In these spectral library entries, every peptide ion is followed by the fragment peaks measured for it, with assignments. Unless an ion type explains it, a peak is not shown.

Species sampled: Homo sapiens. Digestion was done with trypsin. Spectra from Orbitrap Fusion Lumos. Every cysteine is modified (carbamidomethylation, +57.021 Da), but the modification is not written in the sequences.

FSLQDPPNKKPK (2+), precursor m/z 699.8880
129.102 15 y1-18
130.086 3 y1-17
147.112 6 y1
173.128 3 internal-SL-28
201.123 3 internal-SL
207.112 8 a2
217.096 5 b2-18
226.154 8 y2-18
235.107 12 b2
242.149 7 internal-LQ
244.092 11 internal-QD
244.165 31 y2
329.183 2 internal-SLQ
330.180 14 b3-18
340.197 2 internal-PNK
357.176 16 internal-LQD
372.261 5 y3
404.755 11 y7^2
437.251 14 internal-PPNK
444.209 6 internal-SLQD
476.248 5 b4
517.787 6 y9-17^2
565.345 48 internal-PPNKK
582.838 4 y10^2
591.277 14 b5
626.348 4 y11^2
691.372 5 precursor-17^2
711.448 5 y6
791.478 3 y7-17
808.502 100 y7
923.527 10 y8
1034.561 6 y9-17
1051.589 3 y9
1155.608 8 b10
Certainty: 99%

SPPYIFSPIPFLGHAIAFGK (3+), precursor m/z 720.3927
157.096 72 a2
185.092 26 b2
204.134 11 y2
217.132 7 internal-PF-28
233.127 25 internal-PY-28
245.128 10 internal-PF
261.123 36 internal-PY
264.136 6 b3-18
282.144 10 b3
351.200 8 y3
374.208 18 internal-PYI
445.206 14 b4
558.292 16 b5
579.325 41 y11^2
608.304 8 internal-PYIFS
623.333 7 internal-PFLGHA
705.360 18 b6
743.419 11 y7
792.388 12 b7
800.438 20 y8
913.522 16 y9
1157.644 100 y11
1367.779 28 y13
1454.817 10 y14
Certainty: 99%

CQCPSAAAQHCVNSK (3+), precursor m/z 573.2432
147.113 10 y1
234.144 24 y2
272.071 32 b2-17
289.096 68 b2
327.164 11 internal-PSAA
348.187 22 y3
449.127 36 b3
543.265 13 y10^2
586.776 25 y11^2
607.282 23 y5
626.795 17 y12-17^2
635.302 100 y12^2
715.318 54 y13^2
744.343 48 y6
855.380 19 y7-17
872.401 29 y7
943.438 33 y8
1085.515 15 y10
Certainty: 99%